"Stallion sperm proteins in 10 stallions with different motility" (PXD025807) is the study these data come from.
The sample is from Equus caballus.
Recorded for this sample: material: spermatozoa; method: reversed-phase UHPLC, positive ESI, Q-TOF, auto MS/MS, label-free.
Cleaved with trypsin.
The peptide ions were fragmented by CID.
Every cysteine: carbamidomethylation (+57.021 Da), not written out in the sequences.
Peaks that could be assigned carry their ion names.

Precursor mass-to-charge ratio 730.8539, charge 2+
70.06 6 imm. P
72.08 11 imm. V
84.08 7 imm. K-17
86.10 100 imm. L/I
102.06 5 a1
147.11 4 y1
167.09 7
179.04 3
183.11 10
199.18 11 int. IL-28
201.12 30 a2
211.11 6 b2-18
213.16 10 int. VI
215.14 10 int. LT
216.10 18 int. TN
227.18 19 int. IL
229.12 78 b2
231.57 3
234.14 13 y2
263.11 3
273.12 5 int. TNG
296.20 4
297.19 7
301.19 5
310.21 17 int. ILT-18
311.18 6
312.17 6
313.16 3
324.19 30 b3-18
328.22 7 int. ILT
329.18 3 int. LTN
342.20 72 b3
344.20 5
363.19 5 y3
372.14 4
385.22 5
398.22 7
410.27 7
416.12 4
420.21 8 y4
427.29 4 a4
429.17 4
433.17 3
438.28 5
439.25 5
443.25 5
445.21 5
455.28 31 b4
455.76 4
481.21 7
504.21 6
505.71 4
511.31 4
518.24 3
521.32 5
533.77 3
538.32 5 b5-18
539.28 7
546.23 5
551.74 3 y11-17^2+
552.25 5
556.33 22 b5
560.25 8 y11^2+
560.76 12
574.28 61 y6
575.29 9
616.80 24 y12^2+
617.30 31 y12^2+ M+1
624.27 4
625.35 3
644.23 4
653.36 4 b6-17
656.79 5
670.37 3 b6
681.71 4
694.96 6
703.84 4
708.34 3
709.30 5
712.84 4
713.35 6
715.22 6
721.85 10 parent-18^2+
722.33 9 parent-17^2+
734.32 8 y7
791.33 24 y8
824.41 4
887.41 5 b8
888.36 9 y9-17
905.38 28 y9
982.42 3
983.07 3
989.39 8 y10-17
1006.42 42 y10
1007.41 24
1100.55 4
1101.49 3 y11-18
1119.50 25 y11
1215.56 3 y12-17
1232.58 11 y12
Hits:
1) EVILTNGCPGGESK, almost certain
Mods: only the fixed ones; Theoretical neutral mass: 1459.6977 Da; Precursor mass error: -3.0 ppm; Explained intensity: 75%; Cleavages seen: 11 of 13; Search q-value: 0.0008; Organism: Equus caballus